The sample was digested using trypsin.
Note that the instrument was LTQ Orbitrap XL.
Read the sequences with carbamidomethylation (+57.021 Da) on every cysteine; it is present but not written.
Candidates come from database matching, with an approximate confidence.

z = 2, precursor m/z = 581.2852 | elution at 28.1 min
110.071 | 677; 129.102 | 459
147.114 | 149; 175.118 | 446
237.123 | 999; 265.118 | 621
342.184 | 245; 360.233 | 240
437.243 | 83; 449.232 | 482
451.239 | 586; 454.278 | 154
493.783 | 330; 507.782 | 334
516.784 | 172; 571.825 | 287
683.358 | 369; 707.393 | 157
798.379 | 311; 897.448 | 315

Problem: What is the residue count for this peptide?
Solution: Length: 10 residues.

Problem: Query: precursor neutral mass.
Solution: The calculation (m/z − 1.00728) × 2 returns 1160.556 Da.

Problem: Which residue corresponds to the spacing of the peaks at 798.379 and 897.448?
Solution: The distance between the peaks is 99.069, which fits the residue mass of valine (V), 99.068.

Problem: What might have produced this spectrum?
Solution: {"TYVDHADGKR": "very strong"}

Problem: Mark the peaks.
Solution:
y1	175.118
y3	360.233
y6	683.358
y6²⁺	342.184
y7	798.379
y8	897.448
y8²⁺	449.232
b2	265.118
a2	237.123
imm(H)	110.071

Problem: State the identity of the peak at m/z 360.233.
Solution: The m/z 360.233 peak is y3, meaning the last 3 residues (GKR), charge 1+.

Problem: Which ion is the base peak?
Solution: m/z 237.123 is assigned as a2, that is, the first 2 residues (TY), charge 1+, minus CO.

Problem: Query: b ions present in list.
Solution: b2.

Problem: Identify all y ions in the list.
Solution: y1, y3, y6, y7 and y8.